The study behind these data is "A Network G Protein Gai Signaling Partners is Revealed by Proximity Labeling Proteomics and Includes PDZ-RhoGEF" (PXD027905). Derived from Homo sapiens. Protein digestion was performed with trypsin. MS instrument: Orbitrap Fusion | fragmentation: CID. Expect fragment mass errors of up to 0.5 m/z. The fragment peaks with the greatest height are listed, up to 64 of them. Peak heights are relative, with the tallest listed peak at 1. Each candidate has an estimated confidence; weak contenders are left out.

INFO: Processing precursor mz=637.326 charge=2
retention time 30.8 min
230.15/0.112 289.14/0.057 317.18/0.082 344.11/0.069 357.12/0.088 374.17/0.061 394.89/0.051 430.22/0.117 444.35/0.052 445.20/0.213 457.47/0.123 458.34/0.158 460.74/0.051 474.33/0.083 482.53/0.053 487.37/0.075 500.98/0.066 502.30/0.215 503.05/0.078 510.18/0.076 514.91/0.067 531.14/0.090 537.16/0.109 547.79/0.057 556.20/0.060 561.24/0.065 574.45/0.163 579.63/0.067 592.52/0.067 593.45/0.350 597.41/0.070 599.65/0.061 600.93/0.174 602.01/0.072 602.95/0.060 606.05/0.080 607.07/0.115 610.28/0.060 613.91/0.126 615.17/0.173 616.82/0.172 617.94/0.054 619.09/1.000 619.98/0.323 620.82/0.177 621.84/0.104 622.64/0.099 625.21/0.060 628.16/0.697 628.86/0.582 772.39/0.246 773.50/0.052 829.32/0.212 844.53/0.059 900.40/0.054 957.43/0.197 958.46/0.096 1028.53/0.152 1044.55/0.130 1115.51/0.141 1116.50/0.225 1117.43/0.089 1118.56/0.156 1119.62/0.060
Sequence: [TMT6plex]-SGAGPGGSGGGGAR
Assignment confidence: almost certain, 99%
Formula: C47[13C]4H85N18[15N]O19
Monoisotopic mass: 1272.6374 Da
Cleavages seen: 6 of 13
Protein's organism: Homo sapiens
Measured neutral mass: 1272.637 Da
Residues whose order the peaks leave open: P5-G7, S8-G12, A13-R14
Peak assignments: y7 (561.24), y10 (772.39), y11 (829.32), y12 (900.40), y13 (957.43), b1 (317.18), b2 (374.17), b3 (445.20), b4 (502.30), b12 (1028.53), a1 (289.14), y6 or a4 (474.33), precursor-H2O^2 (628.16), y10 13C (773.50), y13 13C (958.46)